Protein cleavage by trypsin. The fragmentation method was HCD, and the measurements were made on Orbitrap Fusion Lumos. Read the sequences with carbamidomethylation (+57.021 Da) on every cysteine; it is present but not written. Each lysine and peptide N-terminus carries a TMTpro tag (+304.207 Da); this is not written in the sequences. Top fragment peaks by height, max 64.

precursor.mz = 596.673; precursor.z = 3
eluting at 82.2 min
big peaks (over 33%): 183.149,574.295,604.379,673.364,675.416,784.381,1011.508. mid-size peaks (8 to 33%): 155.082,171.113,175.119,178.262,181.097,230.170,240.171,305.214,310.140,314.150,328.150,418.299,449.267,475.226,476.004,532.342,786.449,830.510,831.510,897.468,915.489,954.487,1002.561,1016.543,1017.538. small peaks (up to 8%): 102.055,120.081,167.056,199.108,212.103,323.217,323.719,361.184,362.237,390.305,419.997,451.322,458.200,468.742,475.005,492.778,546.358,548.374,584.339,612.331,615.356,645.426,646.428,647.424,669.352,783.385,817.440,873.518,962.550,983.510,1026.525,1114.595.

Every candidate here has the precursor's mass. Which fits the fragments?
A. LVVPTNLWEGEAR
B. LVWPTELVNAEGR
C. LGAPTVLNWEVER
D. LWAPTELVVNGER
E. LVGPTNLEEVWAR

LWAPTELVVNGER (D). How many b and y ions does each candidate match? 2 for A, 4 for B, 3 for C, 14 for D and 2 for E.

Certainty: 0.99
Explained peaks:
102.055: imm. E
175.119: y1
181.097: y3^2+
305.214: intact tag
310.140: internal PTE-H2O
328.150: internal PTE
361.184: y3
390.305: a1
418.299: b1
458.200: y4-NH3
475.226: y4
574.295: y5
604.379: b2
647.424: a3
673.364: y6
675.416: b3
786.449: y7
873.518: b5
915.489: y8
1002.561: b6
1016.543: y9
1017.538: y9 isotope